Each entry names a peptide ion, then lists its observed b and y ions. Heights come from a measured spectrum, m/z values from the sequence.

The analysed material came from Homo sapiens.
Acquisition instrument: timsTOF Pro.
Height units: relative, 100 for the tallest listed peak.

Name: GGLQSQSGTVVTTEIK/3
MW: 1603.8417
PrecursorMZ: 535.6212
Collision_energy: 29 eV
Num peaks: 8
490.287 100 y(4)
571.283 57 b(6)
591.335 82 y(5)
690.403 63 y(6)
789.472 71 y(7)
890.519 67 y(8)
915.453 93 b(10)
1034.573 36 y(10)

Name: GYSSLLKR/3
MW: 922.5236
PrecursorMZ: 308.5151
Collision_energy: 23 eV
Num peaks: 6
303.214 10 y(2)
308.711 100 y(5)++
416.298 63 y(3)
529.382 57 y(4)
616.414 64 y(5)
703.446 21 y(6)

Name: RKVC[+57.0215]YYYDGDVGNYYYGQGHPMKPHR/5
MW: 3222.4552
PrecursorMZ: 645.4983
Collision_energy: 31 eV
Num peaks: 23
383.213 59 y(6)++
384.272 74 b(3)
409.231 60 y(3)
435.718 66 b(6)++
537.326 43 y(4)
572.793 100 y(10)++
574.763 81 b(8)++
603.274 57 b(9)++
654.325 42 y(11)++
660.788 37 b(10)++
668.366 7 y(5)
710.322 60 b(11)++
735.857 68 y(12)++
738.832 54 b(12)++
765.419 74 y(6)
795.854 15 b(13)++
817.388 50 y(13)++
870.429 37 b(6)
902.920 33 y(15)++
958.917 36 b(15)++
959.499 23 y(8)
1148.519 6 b(8)
1320.568 34 b(10)

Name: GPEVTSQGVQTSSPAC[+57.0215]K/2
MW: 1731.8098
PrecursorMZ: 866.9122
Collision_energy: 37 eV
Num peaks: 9
383.193 100 b(4)
475.233 51 y(4)
484.240 70 b(5)
562.265 77 y(5)
571.272 86 b(6)
699.331 62 b(7)
750.345 45 y(7)
1034.494 52 y(10)
1249.584 70 y(12)

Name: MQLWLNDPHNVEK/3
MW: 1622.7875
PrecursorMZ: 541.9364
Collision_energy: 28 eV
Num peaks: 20
260.106 35 b(2)
362.193 74 y(6)++
373.190 70 b(3)
419.706 100 y(7)++
476.728 7 y(8)++
489.267 61 y(4)
533.270 55 y(9)++
559.270 57 b(4)
625.293 35 b(10)++
626.309 35 y(10)++
626.326 36 y(5)
672.354 61 b(5)
682.852 84 y(11)++
723.378 42 y(6)
746.881 81 y(12)++
838.405 37 y(7)
901.424 22 b(7)
952.448 12 y(8)
1065.532 22 y(9)
1251.612 42 y(10)

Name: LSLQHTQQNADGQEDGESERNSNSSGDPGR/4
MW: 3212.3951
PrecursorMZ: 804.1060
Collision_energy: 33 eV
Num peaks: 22
329.193 53 y(3)
404.719 53 b(7)++
468.749 48 b(8)++
501.242 36 y(5)
525.770 48 b(9)++
588.274 47 y(6)
618.802 59 b(11)++
638.287 68 y(12)++
675.306 48 y(7)
680.373 31 b(6)
681.803 65 y(13)++
711.342 100 b(13)++
746.325 70 y(14)++
774.835 22 y(15)++
789.349 43 y(8)
808.431 45 b(7)
832.349 74 y(16)++
876.381 43 y(9)
896.870 73 y(17)++
936.490 43 b(8)
1046.924 68 y(20)++
1050.533 45 b(9)

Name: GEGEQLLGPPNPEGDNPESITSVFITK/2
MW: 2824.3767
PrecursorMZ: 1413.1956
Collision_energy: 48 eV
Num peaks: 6
361.245 100 y(3)
614.278 60 b(6)
694.413 64 y(6)
727.362 37 b(7)
784.384 22 b(8)
795.461 53 y(7)

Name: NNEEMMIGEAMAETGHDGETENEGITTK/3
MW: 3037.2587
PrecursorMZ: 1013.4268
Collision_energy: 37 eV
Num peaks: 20
229.093 77 b(2)
349.208 48 y(3)
358.136 66 b(3)
487.178 26 b(4)
618.219 36 b(5)
715.823 50 y(13)++
749.259 40 b(6)
794.858 71 y(15)++
859.379 68 y(16)++
862.343 47 b(7)
894.898 33 y(17)++
960.418 46 y(18)++
995.937 17 y(19)++
1060.458 100 y(20)++
1088.969 48 y(21)++
1119.445 63 b(10)
1145.511 64 y(22)++
1178.554 40 y(11)
1211.031 60 y(23)++
1276.551 24 y(24)++